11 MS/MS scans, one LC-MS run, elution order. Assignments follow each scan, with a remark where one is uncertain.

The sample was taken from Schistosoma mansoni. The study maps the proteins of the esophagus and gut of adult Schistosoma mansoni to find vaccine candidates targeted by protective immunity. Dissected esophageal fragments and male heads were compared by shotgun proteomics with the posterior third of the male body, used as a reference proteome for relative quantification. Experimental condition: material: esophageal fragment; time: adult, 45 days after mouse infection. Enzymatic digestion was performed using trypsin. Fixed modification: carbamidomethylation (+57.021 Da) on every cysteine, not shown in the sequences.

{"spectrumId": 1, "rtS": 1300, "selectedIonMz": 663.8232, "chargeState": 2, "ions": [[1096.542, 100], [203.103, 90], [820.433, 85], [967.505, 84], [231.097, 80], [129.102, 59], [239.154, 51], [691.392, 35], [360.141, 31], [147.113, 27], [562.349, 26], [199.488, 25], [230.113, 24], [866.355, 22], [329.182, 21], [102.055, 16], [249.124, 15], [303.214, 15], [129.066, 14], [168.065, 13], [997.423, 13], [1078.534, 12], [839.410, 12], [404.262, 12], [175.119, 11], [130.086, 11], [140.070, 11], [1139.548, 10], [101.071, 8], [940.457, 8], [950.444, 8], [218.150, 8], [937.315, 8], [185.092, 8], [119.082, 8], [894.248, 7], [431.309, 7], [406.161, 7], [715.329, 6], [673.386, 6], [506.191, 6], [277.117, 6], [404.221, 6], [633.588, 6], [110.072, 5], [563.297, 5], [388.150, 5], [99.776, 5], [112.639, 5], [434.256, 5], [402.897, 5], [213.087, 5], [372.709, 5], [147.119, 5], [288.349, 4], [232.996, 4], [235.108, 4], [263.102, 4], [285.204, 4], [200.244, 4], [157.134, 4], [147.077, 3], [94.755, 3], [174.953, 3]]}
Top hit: TEEFEEMKRK
Confidence: very high, 99%
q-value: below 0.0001
Peak annotations:
| m/z | ion |
|---|---|
| 102.06 | immonium E |
| 129.10 | y1-H2O |
| 130.09 | y1-NH3 |
| 147.11 | y1 |
| 203.10 | a2 |
| 213.09 | b2-H2O |
| 231.10 | b2 |
| 249.12 | internal-EF-CO |
| 277.12 | internal-EF |
| 285.20 | y2-H2O |
| 303.21 | y2 |
| 360.14 | b3 |
| 388.15 | internal-EEF-H2O |
| 406.16 | internal-EEF |
| 431.31 | y3 |
| 562.35 | y4 |
| 673.39 | y5-H2O |
| 691.39 | y5 |
| 820.43 | y6 |
| 967.51 | y7 |
| 1078.53 | y8-H2O |
| 1096.54 | y8 |

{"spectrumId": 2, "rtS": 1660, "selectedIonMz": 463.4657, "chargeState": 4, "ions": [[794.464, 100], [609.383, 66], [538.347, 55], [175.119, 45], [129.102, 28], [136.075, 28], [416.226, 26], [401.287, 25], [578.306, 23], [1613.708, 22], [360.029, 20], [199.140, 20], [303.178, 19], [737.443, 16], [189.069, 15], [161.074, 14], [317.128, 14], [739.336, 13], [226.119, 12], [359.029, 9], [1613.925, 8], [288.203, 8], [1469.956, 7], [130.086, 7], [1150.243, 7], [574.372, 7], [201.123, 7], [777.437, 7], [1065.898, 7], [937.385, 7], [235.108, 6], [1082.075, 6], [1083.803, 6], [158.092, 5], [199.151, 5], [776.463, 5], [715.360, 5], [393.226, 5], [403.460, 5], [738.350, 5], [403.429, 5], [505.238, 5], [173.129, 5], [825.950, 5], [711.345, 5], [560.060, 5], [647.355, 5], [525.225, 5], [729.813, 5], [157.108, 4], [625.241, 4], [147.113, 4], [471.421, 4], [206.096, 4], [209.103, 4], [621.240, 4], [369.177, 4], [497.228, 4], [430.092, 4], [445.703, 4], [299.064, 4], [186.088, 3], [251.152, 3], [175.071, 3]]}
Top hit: LSDNKDFNSDHNAAFR
Confidence: high, 90%
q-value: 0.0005
Peak annotations:
| m/z | ion |
|---|---|
| 157.11 | y1-H2O |
| 158.09 | y1-NH3 |
| 173.13 | a2 |
| 175.12 | y1 |
| 201.12 | b2 |
| 393.23 | y3 |
| 578.31 | y5 |
| 715.36 | y6 |
| 729.81 | b13^2+ |
Apparently also in the isolation window: MGQAHLLR [z=2] - b2 189.07, y2 288.20, b3 317.13, y3 401.29, b5 525.23, y4 538.35, y5 609.38, y6 737.44, y7 794.46

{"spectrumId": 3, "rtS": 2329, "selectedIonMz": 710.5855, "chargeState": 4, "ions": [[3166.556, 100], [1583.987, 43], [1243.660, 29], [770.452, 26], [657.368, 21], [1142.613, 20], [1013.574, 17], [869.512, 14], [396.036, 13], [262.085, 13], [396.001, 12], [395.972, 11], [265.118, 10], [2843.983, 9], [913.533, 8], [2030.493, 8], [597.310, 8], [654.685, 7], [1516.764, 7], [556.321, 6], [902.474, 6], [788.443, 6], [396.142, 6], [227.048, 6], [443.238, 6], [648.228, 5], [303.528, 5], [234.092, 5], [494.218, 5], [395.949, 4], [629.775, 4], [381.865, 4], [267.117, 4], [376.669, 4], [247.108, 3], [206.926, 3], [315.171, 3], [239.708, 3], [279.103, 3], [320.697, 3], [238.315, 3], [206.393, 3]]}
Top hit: TCSSDTISNHPCVHTEGSVITINGPR
Confidence: high, 90%
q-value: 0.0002
Peak annotations:
| m/z | ion |
|---|---|
| 234.09 | a2 |
| 262.09 | b2 |
| 443.24 | y4 |
| 494.22 | internal-HPCV |
| 556.32 | y5 |
| 657.37 | y6 |
| 770.45 | y7 |
| 869.51 | y8 |
| 1013.57 | y10 |
| 1142.61 | y11 |
| 1243.66 | y12 |

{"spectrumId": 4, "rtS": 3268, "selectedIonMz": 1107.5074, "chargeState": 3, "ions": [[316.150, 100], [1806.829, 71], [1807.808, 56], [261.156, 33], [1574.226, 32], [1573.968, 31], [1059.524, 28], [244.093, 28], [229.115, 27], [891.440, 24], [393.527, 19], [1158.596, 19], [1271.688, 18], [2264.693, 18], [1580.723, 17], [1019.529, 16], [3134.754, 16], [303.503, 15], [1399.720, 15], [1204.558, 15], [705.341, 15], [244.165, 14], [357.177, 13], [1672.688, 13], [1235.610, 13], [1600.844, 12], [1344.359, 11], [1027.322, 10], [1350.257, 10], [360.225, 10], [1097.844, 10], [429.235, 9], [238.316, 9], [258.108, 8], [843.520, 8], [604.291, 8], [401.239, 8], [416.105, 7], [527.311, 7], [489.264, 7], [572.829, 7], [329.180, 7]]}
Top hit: SLDIDQNELLDEEPETDESEKSVTDEVNK
Confidence: high, 90%
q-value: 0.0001
Peak annotations:
| m/z | ion |
|---|---|
| 261.16 | y2 |
| 316.15 | b3 |
| 357.18 | internal-IDQ |
| 360.23 | y3 |
| 401.24 | a4 |
| 429.24 | b4 |
| 489.26 | y4 |
| 604.29 | y5 |
| 705.34 | y6 |
| 891.44 | y8 |
| 1019.53 | y9 |
| 1235.61 | y11 |
| 1580.72 | y14 |
| 1806.83 | y16 |

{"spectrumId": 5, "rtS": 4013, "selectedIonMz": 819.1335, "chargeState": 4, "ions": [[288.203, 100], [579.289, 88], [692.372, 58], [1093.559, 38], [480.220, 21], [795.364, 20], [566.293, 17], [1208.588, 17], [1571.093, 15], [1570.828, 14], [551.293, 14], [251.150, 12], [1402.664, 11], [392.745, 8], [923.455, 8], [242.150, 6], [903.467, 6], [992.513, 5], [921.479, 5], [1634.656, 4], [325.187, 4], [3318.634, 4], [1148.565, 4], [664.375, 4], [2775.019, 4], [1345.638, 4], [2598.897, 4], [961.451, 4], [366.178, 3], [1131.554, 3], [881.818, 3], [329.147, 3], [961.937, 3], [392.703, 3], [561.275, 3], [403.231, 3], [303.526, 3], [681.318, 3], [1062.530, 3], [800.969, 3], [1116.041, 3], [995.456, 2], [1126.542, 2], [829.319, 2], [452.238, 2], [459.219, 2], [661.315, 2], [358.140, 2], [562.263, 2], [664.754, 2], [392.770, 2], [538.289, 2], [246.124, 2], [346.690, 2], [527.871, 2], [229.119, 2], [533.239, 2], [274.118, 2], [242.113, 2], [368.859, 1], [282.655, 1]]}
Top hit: HLDNVLQTASSWFDEQGHDGLKNDYDIR
Confidence: very high, 99%
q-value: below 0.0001
Peak annotations:
| m/z | ion |
|---|---|
| 229.12 | internal-LD |
| 242.15 | internal-LQ |
| 246.12 | internal-SW-CO |
| 251.15 | b2 |
| 274.12 | internal-SW |
| 288.20 | y2 |
| 329.15 | internal-DNV |
| 346.69 | b6^2+ |
| 366.18 | b3 |
| 403.23 | y3 |
| 452.24 | b8-H2O^2+ |
| 480.22 | b4 |
| 551.29 | a5 |
| 561.28 | b5-H2O |
| 562.26 | b5-NH3 |
| 566.29 | y4 |
| 579.29 | b5 |
| 664.38 | a6 |
| 681.32 | y5 |
| 692.37 | b6 |
| 795.36 | y6 |
| 903.47 | b8-H2O |
| 921.48 | b8 |
| 923.46 | y7 |
| 992.51 | b9 |
| 1062.53 | b10-NH3 |
| 1093.56 | y9 |
| 1148.57 | b11-H2O |
| 1208.59 | y10 |
| 1345.64 | y11 |
| 1402.66 | y12 |

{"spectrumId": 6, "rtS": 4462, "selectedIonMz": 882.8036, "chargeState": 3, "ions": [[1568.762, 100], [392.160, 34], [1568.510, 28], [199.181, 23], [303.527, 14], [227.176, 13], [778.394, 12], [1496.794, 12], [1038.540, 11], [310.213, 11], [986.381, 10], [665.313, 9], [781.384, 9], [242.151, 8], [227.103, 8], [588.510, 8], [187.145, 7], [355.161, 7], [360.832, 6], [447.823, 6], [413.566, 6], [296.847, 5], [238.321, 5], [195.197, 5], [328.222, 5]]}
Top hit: IITITGTPEQIQNAQFLLQMCVK
Confidence: low, 60%
Other possibilities: other [low, 40%]
Peak annotations:
| m/z | ion |
|---|---|
| 199.18 | a2 |
| 227.18 | b2 |
| 310.21 | b3-H2O |
| 328.22 | b3 |
| 355.16 | internal-PEQ |
| 665.31 | y5 |
| 778.39 | y6 |
| 1038.54 | y8 |

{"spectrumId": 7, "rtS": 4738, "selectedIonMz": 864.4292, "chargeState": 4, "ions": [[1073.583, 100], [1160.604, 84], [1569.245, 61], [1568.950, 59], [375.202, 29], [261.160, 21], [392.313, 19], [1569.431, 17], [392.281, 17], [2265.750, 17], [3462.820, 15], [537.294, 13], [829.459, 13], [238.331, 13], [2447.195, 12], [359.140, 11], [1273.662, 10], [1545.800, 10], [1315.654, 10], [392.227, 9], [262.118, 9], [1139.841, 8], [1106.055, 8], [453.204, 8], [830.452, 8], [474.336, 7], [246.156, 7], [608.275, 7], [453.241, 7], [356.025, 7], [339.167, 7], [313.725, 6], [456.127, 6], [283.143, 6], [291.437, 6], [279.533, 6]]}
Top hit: FLNFSDGSPYETLHSTISNAISPFYKSYIR
Confidence: low, 60%
Other possibilities: other [low, 40%]
Peak annotations:
| m/z | ion |
|---|---|
| 261.16 | b2 |
| 262.12 | internal-NF |
| 375.20 | b3 |
| 537.29 | y8^2+ |
| 829.46 | y6 |
| 1073.58 | y8 |
| 1160.60 | y9 |
| 1545.80 | y13 |

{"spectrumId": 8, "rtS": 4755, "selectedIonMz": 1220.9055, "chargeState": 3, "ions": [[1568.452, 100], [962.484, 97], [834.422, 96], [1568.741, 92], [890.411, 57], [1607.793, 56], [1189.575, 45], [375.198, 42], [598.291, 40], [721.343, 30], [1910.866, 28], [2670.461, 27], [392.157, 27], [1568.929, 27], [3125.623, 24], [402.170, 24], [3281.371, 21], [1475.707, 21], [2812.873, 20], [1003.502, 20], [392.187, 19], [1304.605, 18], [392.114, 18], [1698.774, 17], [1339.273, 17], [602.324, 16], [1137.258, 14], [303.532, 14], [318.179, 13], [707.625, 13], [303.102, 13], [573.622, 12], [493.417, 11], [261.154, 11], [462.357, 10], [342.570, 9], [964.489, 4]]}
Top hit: NRTWYIQGTCATNSSGLFEGLDWLCQNLGGKN
Confidence: high, 90%
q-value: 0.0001
Peak annotations:
| m/z | ion |
|---|---|
| 261.15 | y2 |
| 318.18 | y3 |
| 375.20 | y4 |
| 602.32 | y6 |
| 721.34 | b5 |
| 834.42 | b6 |
| 890.41 | y8 |
| 962.48 | b7 |
| 1003.50 | y9 |
| 1189.58 | y10 |
| 1304.61 | y11 |
| 1910.87 | b17 |

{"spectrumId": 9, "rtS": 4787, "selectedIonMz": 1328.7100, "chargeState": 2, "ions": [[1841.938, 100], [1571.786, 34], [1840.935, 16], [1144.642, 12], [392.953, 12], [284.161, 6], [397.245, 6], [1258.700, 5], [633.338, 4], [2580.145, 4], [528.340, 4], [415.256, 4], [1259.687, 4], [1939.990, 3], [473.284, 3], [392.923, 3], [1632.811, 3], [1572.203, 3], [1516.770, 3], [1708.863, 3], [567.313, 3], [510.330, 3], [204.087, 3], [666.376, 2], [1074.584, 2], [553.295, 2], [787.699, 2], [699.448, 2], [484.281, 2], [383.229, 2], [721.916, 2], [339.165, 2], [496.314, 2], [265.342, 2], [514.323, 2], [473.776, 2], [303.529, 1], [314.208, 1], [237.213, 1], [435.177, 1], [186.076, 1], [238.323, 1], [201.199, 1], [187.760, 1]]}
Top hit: LTSLLSTVPLDEENPANYLILNAR
Confidence: high, 90%
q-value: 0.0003
Peak annotations:
| m/z | ion |
|---|---|
| 284.16 | b3-H2O |
| 314.21 | internal-SLL |
| 397.25 | b4-H2O |
| 415.26 | b4 |
| 473.28 | y4 |
| 510.33 | b5-H2O |
| 528.34 | b5 |
| 699.45 | y6 |
| 1144.64 | y10 |
| 1258.70 | y11 |
| 1516.77 | y13 |
| 1841.94 | y16 |
| 1939.99 | b18-H2O |

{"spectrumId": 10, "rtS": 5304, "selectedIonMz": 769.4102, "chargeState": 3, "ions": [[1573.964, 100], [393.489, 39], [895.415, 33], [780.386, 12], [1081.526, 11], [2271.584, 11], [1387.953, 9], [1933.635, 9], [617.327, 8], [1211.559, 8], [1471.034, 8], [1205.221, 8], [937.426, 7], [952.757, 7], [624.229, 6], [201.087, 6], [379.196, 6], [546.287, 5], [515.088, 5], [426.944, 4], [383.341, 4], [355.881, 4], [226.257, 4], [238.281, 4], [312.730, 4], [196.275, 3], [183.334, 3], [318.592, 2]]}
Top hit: EALTLLDKLVESVDYAEELR
Confidence: high, 90%
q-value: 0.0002
Peak annotations:
| m/z | ion |
|---|---|
| 201.09 | b2 |
| 546.29 | y4 |
| 617.33 | y5 |
| 780.39 | y6 |
| 895.42 | y7 |
| 1081.53 | y9 |

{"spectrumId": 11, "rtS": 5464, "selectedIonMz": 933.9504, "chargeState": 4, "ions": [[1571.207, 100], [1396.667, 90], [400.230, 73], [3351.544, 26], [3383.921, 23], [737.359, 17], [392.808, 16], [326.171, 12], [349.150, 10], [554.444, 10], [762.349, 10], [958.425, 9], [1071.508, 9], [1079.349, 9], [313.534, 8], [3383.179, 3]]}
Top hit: SNFFQLVAEDGIQLTDCGDIIPVELNEAEDPQR
Confidence: low, 60%
Other possibilities: other [low, 40%]
Peak annotations:
| m/z | ion |
|---|---|
| 326.17 | internal-PVE |
| 349.15 | b3 |
| 400.23 | y3 |
| 737.36 | b6 |
| 958.43 | y8 |
| 1071.51 | y9 |
| 1396.67 | y12 |